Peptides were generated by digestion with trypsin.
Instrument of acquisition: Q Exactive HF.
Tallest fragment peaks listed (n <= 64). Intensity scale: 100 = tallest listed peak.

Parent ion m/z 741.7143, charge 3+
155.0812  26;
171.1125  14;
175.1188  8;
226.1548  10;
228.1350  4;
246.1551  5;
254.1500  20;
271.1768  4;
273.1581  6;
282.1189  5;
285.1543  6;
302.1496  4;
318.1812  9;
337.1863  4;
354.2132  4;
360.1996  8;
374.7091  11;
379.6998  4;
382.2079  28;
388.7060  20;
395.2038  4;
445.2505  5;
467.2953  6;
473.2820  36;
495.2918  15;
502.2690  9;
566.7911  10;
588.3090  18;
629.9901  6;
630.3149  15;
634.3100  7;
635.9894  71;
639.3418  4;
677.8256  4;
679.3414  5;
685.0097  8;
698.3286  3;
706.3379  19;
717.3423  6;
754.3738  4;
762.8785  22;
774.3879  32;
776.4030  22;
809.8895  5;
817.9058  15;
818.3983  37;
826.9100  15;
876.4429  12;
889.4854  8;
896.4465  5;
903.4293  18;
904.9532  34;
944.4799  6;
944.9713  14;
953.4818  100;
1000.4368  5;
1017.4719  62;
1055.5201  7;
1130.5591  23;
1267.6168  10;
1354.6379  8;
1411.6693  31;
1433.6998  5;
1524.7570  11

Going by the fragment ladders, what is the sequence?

The precursor at m/z 741.7143 with charge 3+ has a neutral mass of 2222.121 Da.

y-ion series, C-terminus onward, starting at 19.018 (water plus a proton):
y1 175.1188: +156.1010 = R
y2 246.1551: +71.0363 = A
y3 360.1996: +114.0445 = N
y4 473.2820: +113.0824 = L/I
y5 588.3090: +115.0270 = D
y6 774.3879: +186.0789 = W
y7 903.4293: +129.0414 = E
y8 1017.4719: +114.0426 = N
y9 1130.5591: +113.0872 = L/I
y10 1267.6168: +137.0577 = H
y11 1354.6379: +87.0211 = S
y12 1411.6693: +57.0314 = G
y13 1524.7570: +113.0877 = L/I
Taking the last y ion from MH+ leaves 698.37 = residues not identified by this step

b ladder (N-terminus first), start = proton (1.007):
b2 171.1125: +170.1052 = a gap consistent with A + V, or G + L/I
b3 318.1812: +147.0687 = F

From b 318.1812, y 1524.7570 and the neutral mass: 381.20 = residues not identified by this step

Combined: [170.1052]F[381.20]LGSHLNEWDLNAR. These steps give only the mass of each gap. Read L as L or I.

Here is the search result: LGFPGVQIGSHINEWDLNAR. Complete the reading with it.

170.1052 Da is LG, whose residues add up to 170.106.
381.20 Da is PGVQ, whose residues add up to 381.201.
Calculated mass 2222.123 Da; observed 2222.121 Da.

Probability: 99%
Ion assignments: 175.12 y1, 246.16 y2, 360.20 y3, 473.28 y4, 588.31 y5, 774.39 y6, 903.43 y7, 1017.47 y8, 1130.56 y9, 1267.62 y10, 634.31 y10++, 1354.64 y11, 677.83 y11++, 1411.67 y12, 706.34 y12++, 1524.76 y13, 762.88 y13++, 826.91 y14++, 876.44 y15++, 904.95 y16++, 953.48 y17++, 635.99 y17+++, 685.01 y18+++, 1055.52 y19++, 171.11 b2, 318.18 b3, 754.37 y13-NH3++, 817.91 y14-H2O++, 818.40 y14-NH3++, 896.45 y16-NH3++, 944.48 y17-H2O++, 944.97 y17-NH3++, 155.08 internal-PG, 228.14 internal-VQ, 254.15 internal-PGV, 282.12 internal-GSH, 285.15 internal-GVQ, 302.15 internal-GFP, 382.21 internal-PGVQ, 395.20 internal-IGSH, 495.29 internal-PGVQI